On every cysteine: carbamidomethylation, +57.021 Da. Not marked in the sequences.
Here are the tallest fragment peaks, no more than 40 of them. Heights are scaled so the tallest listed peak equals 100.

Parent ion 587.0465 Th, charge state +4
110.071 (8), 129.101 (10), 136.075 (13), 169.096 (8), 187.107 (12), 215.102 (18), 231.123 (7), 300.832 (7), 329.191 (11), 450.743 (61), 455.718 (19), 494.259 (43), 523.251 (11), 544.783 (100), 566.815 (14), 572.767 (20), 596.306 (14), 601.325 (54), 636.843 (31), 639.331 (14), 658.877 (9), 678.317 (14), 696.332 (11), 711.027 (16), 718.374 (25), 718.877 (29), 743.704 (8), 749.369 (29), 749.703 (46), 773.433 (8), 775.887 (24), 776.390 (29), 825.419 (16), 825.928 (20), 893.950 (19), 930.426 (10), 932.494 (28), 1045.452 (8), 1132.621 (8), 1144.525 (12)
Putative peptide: VDSEKHVDYAITSPFGGGRPGR, 99%
Elemental formula: C102H157N31O33; Theoretical neutral mass: 2344.1560 Da; Error: +0.4 ppm; Intensity explained: 85%; Cleavages seen: 12 of 21; From protein: Ribosomal protein RPS9 (TGRH88_062360, A0A7J6JUT1); Taxon: Toxoplasma gondii; Measured neutral mass: 2344.157 Da
Fragment assignments:
329.191 → y3
450.743 → y9++
300.832 → y9+++
494.259 → y10++
544.783 → y11++
601.325 → y12++
636.843 → y13++
718.374 → y14++
775.887 → y15++
825.419 → y16++
893.950 → y17++
596.306 → y17+++
711.027 → y20+++
749.369 → y21+++
215.102 → b2
696.332 → b6
455.718 → b8++
1144.525 → b10
572.767 → b10++
639.331 → y7-NH3
678.317 → b6-H2O
187.107 → a2
110.071 → imm(H)
136.075 → imm(Y)
718.877 → y14++ iso1
749.703 → y21+++ iso1
776.390 → y15++ iso1
825.928 → y16++ iso1

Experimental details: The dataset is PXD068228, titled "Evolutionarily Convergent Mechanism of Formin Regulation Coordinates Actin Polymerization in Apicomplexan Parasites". Sample organism: Toxoplasma gondii ME49. Sample conditions: strain: ME49; extract: in-gel tryptic digest. Digestion enzyme: trypsin. Spectra from Orbitrap Eclipse.